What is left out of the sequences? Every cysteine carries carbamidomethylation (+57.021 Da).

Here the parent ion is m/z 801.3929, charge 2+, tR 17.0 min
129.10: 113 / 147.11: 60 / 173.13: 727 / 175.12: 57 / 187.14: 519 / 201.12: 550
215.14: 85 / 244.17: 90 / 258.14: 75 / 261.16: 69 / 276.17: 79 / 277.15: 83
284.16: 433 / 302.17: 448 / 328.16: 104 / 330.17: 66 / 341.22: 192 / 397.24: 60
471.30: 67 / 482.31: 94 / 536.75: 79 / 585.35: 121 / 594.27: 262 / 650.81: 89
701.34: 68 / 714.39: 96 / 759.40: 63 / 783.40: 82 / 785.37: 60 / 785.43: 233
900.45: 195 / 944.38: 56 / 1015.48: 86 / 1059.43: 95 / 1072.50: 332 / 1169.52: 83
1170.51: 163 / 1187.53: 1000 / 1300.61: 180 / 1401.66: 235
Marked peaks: 147.11 y1+ +K | 244.17 y2+ +P | 471.30 y4+ +AR | 585.35 y5+ +N | 714.39 y6+ +E | 785.43 y7+ +A | 900.45 y8+ +D | 1015.48 y9+ +D | 1072.50 y10+ +G | 536.75 y10++ | 1187.53 y11+ +N[Deamidated] | 594.27 y11++ | 1300.61 y12+ +I | 650.81 y12++ | 1401.66 y13+ +T | 701.34 y13++ | 201.12 b2+ +TV | 302.17 b3+ +T | 129.10 y1-H2O+ | 1169.52 y11-H2O+ | 1170.51 y11-NH3+ | 284.16 b3-H2O+ | 397.24 b4-H2O+ | 173.13 a2+ | 187.14 int. TI-CO | 215.14 int. TI | 330.17 int. TIN[Deamidated]
Putative peptide: TVTIN[Deamidated]GDDAENARPK
Certainty: confident, 99%
Calculated monoisotopic mass: 1600.7693 Da
Share of listed intensity explained: 85%
Bond coverage: 12 of 14
Protein: ADP-sugar pyrophosphatase (NUDT5, Q9UKK9)
Protein positions: 145-159
Observed mass: 1600.771 Da
Order not fixed by the main ion series: T1-V2, A12-R13

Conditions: This sample is of Homo sapiens origin. Conditions of this sample: clinical group: histologically normal; time: adult; material: monocytes; extract: basic reversed-phase peptide fractionation; method: basic reversed-phase fractionation, LTQ Orbitrap Elite; fraction: 10. Precursor fragmentation: HCD.